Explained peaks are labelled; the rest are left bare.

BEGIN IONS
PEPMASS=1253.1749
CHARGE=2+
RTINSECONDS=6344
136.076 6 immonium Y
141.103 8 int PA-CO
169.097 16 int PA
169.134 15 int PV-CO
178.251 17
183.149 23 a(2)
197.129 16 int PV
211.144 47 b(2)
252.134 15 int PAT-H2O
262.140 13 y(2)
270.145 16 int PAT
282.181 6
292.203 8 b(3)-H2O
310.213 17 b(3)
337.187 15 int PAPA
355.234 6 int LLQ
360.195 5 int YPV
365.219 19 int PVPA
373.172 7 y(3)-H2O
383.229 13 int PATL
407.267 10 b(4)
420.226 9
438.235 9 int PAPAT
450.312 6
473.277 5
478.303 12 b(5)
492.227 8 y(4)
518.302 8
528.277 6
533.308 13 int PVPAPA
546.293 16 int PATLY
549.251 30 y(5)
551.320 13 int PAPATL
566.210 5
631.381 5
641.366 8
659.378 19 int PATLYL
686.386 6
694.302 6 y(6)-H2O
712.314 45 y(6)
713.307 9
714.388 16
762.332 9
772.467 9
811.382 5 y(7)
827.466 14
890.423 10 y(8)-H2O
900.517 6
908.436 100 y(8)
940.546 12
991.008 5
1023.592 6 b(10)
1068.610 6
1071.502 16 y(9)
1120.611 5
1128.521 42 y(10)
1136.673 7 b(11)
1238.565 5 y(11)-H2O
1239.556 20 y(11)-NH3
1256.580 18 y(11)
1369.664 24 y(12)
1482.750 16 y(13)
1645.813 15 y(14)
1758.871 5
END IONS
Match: LPVPAPATLYLLQGYPVYGTEDK
Confidence: firm
Formula: C119H181N25O34 | Precursor mass error: +6.0 ppm | Share of listed intensity explained: 81% | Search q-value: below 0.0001 | Protein match: Pyridinium-3,5-bisthiocarboxylic acid mononucleotide nickel insertion protein (larC, Q2RFJ5) | Protein's organism: Moorella thermoacetica | Neutral mass: 2504.335 Da

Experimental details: Sampled organism(s): Moorella thermoacetica ATCC 39073. Recorded for this sample: strain: ATCC 39073. Peptides were generated by digestion with trypsin. Recorded with HCD fragmentation (instrument: Orbitrap Fusion Lumos).